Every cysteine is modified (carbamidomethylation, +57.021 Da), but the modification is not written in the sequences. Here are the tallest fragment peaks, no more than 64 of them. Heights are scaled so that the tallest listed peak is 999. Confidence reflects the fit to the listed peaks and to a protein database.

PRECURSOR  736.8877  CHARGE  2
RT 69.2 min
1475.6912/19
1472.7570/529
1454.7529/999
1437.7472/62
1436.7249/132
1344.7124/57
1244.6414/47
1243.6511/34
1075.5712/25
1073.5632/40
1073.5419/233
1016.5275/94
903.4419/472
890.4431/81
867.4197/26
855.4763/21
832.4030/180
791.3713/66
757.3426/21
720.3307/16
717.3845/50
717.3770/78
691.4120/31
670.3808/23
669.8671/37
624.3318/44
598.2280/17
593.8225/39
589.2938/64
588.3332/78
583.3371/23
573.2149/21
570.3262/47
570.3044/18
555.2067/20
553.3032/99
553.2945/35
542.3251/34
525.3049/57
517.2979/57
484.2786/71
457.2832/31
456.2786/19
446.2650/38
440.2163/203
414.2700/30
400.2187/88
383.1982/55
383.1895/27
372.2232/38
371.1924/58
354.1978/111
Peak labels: 446.2650 -> y4 | 517.2979 -> y5 +A | 588.3332 -> y6 +A | 717.3770 -> y7 +E | 832.4030 -> y8 +D | 903.4419 -> y9 +A | 1016.5275 -> y10 +L | 1073.5419 -> y11 +G | 593.8225 -> y12 2+ +L | 1243.6511 -> y13 +G | 1344.7124 -> y14 +T | 400.2187 -> b4 | 570.3262 -> b6 +GL | 383.1895 -> b4-NH3 | 440.2163 -> b5-NH3 | 553.2945 -> b6-NH3 | 624.3318 -> b7-NH3 | 867.4197 -> b9-H2O | 372.2232 -> a4 | 1472.7570 -> precursor | 371.1924 -> internal ADAL
Possible sequences:
1. QTGLGLADEAADALK [secure]
PTMs: none
Molecular formula: C62H105N17O24
Precursor error: +6.1 ppm
Bonds covered: 11 of 14
Observed mass: 1471.761 Da
Residues the ladder does not order: D12-K15

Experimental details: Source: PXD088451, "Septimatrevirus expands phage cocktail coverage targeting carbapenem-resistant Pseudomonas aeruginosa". Proteins were proteolysed with trypsin. Instrument: timsTOF HT.